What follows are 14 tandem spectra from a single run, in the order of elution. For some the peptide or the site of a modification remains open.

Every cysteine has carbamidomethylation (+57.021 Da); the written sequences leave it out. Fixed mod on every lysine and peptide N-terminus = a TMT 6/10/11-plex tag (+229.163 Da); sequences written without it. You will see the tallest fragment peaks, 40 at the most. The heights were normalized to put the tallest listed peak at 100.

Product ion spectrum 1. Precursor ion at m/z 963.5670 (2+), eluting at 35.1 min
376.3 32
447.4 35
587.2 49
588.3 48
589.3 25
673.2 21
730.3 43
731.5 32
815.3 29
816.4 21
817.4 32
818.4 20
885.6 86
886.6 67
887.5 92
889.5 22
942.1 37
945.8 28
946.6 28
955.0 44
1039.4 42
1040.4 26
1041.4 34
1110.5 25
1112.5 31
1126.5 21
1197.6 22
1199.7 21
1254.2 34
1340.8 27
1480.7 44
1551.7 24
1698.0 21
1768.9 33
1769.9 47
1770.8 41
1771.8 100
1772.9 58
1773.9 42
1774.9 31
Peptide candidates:
#1 QARSGATALH[Oxidation]VAAAK [very low]
#2 CNVAGSRKFAK isolated at M+1 [very low]
The fragments do not clearly separate these candidates.
Matched peaks (top candidate): [(376.3, "y1"), (447.4, "y2"), (955.0, "parent-H2O^2"), (1126.5, "y9"), (1197.6, "y10")]

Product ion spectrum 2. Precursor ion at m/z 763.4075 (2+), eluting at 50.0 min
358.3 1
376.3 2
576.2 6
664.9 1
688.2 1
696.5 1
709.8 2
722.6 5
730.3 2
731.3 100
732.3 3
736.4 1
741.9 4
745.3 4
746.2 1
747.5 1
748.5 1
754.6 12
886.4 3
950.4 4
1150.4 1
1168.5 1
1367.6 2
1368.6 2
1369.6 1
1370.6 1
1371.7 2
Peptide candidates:
#1 QW[Dioxidation]ANLM[Oxidation]EK [low]
Matched peaks: [(376.3, "y1"), (576.2, "b2"), (754.6, "parent-H2O^2"), (950.4, "y6")]

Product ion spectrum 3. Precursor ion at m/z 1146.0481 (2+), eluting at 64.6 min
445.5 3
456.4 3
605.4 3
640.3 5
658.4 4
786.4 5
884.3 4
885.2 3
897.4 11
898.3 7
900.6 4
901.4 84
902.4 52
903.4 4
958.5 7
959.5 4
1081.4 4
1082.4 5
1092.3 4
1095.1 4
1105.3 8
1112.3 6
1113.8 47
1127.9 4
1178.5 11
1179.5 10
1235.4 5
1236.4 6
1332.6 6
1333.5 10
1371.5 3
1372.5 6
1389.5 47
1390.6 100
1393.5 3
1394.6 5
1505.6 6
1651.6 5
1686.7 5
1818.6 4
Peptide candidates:
#1 GWGQQDGPGPPSPCPSPSPR isolated at M+1 [very high]
Theoretical neutral mass: 2289.0800 Da
Source protein: Capping protein, Arp2/3 and myosin-I linker protein 2 (Carmil2, Q3V3V9)
Order not fixed by the main ion series: G1-Q4, P11-S12, P13-R20
Matched peaks: [(658.4, "b4"), (786.4, "b5"), (884.3, "b6-NH3"), (897.4, "y8"), (898.3, "y8 M+1"), (901.4, "b6"), (902.4, "b6 M+1"), (958.5, "b7"), (959.5, "b7 M+1"), (1081.4, "y10"), (1112.3, "b9"), (1178.5, "y11"), (1179.5, "y11 M+1"), (1235.4, "y12"), (1332.6, "y13"), (1372.5, "y14-NH3"), (1389.5, "y14"), (1393.5, "b12")]

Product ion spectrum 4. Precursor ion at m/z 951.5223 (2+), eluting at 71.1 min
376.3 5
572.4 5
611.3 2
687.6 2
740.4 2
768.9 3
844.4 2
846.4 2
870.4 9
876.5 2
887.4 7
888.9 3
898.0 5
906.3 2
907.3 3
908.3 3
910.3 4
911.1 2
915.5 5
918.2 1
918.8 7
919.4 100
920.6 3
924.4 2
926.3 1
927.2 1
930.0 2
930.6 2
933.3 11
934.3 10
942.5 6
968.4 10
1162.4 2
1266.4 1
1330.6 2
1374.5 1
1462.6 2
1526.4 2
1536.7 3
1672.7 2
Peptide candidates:
#1 GPAGVELN[Deamidated]SM[Oxidation]QPVK [low]
Matched peaks: [(376.3, "y1"), (572.4, "y3"), (611.3, "b5"), (740.4, "b6"), (942.5, "parent-H2O^2"), (968.4, "b8"), (1330.6, "b11")]

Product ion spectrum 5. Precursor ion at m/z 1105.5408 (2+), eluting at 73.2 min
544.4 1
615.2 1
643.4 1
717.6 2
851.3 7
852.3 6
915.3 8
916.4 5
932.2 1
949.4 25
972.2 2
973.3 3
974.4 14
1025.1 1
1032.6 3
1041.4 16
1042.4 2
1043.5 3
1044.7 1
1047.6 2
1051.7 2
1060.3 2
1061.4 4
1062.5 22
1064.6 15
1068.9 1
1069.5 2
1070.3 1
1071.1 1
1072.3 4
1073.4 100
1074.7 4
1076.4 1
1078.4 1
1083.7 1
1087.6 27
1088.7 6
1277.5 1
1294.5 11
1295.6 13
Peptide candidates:
#1 INSVSSQFSDGPM[Oxidation]PSPSAR isolated at M+1 [low]
#2 PEEGEGSPGTGGVQCYK [very low]
The fragments do not clearly separate these candidates.
Matched peaks (top candidate): [(915.3, "y9"), (916.4, "y9 M+1"), (1064.6, "a8"), (1074.7, "b8-H2O"), (1294.5, "b10")]

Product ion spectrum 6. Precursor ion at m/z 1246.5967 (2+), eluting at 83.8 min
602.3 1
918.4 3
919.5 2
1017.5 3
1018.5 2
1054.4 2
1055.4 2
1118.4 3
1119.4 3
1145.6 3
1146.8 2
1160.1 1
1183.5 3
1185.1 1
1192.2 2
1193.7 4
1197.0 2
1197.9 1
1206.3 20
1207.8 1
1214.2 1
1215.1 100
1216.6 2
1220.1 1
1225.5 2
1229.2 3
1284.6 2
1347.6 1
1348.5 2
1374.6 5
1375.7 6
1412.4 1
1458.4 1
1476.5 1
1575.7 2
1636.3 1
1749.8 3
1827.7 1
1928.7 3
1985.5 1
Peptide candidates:
#1 TISASTQVQGGDFNLYENM[Dioxidation]R [very low]
Matched peaks: [(602.3, "b4"), (918.4, "b7"), (919.5, "b7 M+1"), (1017.5, "b8"), (1018.5, "b8 M+1"), (1118.4, "y8"), (1145.6, "b9"), (1374.6, "b12")]

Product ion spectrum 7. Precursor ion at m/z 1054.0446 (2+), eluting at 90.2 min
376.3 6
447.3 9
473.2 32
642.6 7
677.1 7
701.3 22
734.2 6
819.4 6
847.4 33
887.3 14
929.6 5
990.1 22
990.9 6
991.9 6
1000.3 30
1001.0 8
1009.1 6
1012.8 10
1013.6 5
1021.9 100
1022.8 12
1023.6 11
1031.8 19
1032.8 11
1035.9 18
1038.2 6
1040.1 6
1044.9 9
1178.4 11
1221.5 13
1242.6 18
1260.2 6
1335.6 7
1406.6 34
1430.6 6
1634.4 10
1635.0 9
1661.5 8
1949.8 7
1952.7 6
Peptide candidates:
#1 GFNEGLW[Oxidation]EIDNNPK [moderate]
Matched peaks: [(376.3, "y1"), (473.2, "y2"), (677.1, "b4"), (701.3, "y4"), (734.2, "b5"), (819.4, "a6"), (847.4, "b6"), (929.6, "y6"), (1044.9, "parent-H2O^2"), (1178.4, "b8"), (1242.6, "y8-H2O"), (1406.6, "b10"), (1430.6, "y10"), (1634.4, "b12")]

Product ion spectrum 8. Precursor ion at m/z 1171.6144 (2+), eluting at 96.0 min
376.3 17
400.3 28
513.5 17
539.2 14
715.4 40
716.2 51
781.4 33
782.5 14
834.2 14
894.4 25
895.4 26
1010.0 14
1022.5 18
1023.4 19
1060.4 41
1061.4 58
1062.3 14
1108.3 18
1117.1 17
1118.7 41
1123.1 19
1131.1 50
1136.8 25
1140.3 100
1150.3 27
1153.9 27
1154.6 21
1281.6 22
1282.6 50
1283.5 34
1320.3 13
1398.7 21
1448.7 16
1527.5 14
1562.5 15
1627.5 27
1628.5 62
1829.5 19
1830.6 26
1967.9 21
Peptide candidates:
#1 VAISDTEDCVQLNQYK isolated at M+1 [low]
#2 VAISDTEDCVQ[Deamidated]LNQYK [very low]
The extra dalton could be deamidation or an isotope peak.
Source protein: Calcium/calmodulin-dependent protein kinase kinase 1 (Camkk1, Q8VBY2)
Matched peaks (top candidate): [(376.3, "y1"), (400.3, "b2"), (513.5, "b3"), (539.2, "y2"), (715.4, "b5"), (781.4, "y4"), (782.5, "y4 M+1"), (894.4, "y5"), (1022.5, "y6"), (1060.4, "b8"), (1281.6, "y8")]

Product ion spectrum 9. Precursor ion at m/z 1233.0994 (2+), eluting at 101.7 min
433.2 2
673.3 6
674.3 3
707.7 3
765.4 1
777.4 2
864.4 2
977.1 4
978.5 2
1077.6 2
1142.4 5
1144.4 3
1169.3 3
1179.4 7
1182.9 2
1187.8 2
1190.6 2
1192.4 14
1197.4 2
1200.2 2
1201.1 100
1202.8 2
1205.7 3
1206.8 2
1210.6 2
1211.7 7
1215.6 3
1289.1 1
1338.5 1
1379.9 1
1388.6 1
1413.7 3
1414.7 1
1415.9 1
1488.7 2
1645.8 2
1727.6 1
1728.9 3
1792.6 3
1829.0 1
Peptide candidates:
#1 VTAGDM[Oxidation]GSYTCVAENMVGK isolated at M+1 [moderate]
#2 VTAGDM[Oxidation]GSYTCVAEN[Deamidated]MVGK [very low]
The extra dalton could be deamidation or an isotope peak.
Matched peaks (top candidate): [(433.2, "y2"), (673.3, "b5"), (674.3, "b5 M+1"), (777.4, "y5"), (1210.6, "b10-H2O")]

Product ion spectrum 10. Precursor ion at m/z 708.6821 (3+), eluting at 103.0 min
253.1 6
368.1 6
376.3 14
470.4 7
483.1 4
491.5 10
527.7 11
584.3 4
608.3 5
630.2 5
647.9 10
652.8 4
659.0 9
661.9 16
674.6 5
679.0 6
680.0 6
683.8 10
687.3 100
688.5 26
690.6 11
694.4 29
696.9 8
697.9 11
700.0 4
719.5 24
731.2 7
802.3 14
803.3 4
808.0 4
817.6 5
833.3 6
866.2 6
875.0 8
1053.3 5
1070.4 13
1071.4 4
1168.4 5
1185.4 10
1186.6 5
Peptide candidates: not identified

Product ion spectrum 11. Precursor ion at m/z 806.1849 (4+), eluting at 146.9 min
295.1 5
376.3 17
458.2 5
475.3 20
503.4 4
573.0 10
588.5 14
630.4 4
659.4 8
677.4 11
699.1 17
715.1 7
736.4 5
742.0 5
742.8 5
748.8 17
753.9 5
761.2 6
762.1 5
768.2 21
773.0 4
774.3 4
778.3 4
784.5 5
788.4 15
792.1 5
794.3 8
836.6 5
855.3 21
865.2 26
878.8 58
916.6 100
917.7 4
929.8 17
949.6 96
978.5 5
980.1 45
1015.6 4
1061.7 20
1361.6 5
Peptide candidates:
#1 EVREFN[Deamidated]GQHFILEEAITGDFALVK [high]
Theoretical neutral mass: 3220.7174 Da
Source protein: Succinyl-CoA:3-ketoacid coenzyme A transferase 1, mitochondrial (Oxct1, Q9D0K2)
Order not fixed by the main ion series: E1-F5, G7-I11, L12-E14, I16-T17, G18-F20
Matched peaks: [(376.3, "y1"), (475.3, "y2"), (503.4, "b6^2"), (588.5, "y3"), (659.4, "y4"), (677.4, "b15^3"), (748.8, "b17^3"), (778.3, "y19^3"), (794.3, "b11^2"), (855.3, "b20^3"), (878.8, "b21^3"), (916.6, "b22^3"), (949.6, "b23^3"), (978.5, "y7"), (980.1, "b14^2"), (1015.6, "b15^2")]

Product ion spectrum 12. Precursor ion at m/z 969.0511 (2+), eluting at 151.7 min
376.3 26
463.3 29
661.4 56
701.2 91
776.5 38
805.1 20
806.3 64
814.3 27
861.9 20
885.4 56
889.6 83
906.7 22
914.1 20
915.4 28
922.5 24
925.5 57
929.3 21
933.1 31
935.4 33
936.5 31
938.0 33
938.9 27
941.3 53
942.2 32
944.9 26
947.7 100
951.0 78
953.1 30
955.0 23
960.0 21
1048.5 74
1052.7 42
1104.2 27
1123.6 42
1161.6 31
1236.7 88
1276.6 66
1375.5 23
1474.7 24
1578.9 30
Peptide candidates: not identified

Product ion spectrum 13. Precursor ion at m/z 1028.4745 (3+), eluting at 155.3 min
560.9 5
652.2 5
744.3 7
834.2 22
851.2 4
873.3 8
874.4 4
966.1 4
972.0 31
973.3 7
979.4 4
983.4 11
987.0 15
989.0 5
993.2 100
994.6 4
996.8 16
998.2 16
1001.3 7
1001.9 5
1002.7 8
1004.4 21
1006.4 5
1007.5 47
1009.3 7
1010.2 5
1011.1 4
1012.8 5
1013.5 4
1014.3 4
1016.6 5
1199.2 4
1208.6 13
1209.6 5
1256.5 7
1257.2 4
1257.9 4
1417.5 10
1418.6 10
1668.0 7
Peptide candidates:
#1 M[Oxidation]CDPGM[Dioxidation]TAFEPEALGNLVEGLDFHR [very low]
Matched peaks: [(652.2, "b3"), (744.3, "y6"), (834.2, "y15^2"), (873.3, "y7"), (874.4, "y7 M+1"), (972.0, "y17^2"), (1007.5, "y18^2"), (1199.2, "b20^2"), (1256.5, "y11"), (1417.5, "b10"), (1418.6, "b10 M+1")]

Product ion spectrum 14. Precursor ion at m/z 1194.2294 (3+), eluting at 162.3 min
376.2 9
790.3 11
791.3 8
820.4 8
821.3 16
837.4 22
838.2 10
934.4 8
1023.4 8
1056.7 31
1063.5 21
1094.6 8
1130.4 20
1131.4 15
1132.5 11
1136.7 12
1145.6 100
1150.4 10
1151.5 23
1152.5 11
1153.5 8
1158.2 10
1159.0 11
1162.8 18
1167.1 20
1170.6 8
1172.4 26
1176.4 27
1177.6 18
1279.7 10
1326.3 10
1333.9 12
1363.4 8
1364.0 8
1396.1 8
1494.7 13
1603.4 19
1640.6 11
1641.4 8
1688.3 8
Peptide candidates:
#1 GM[Oxidation]LENPNEPVSDLSYFDCIESVMENSK isolated at M+2 [high]
Theoretical neutral mass: 3577.6668 Da
Source protein: Talin-2 (Tln2, Q71LX4)
Order not fixed by the main ion series: G1-N5, P6-E8, V10-L13, S14-I19, S21-V22, M23-S26
Matched peaks: [(376.2, "y1"), (790.3, "b5"), (820.4, "y5-NH3"), (821.3, "b13^2"), (837.4, "y5"), (838.2, "y5 M+1"), (1023.4, "y7"), (1130.4, "b8"), (1131.4, "b8 M+1"), (1152.5, "y8"), (1153.5, "y8 M+1"), (1176.4, "y18^2")]

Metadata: The sample comes from Mus musculus. Recorded for this sample: strain: C57BL/6J background; material: hippocampus; time: postnatal day 20; extract: total proteome (phospho-enrichment flow-through), high-pH reversed-phase fraction; tmt mix: 5 control and 5 Ndr1/2 double knockout hippocampi; fraction: high-pH fraction 4. Proteins were subjected to digestion with trypsin. The measurements used Orbitrap Eclipse as the mass spectrometer and CID for fragmentation. Fragment m/z values are accurate only to about 0.5.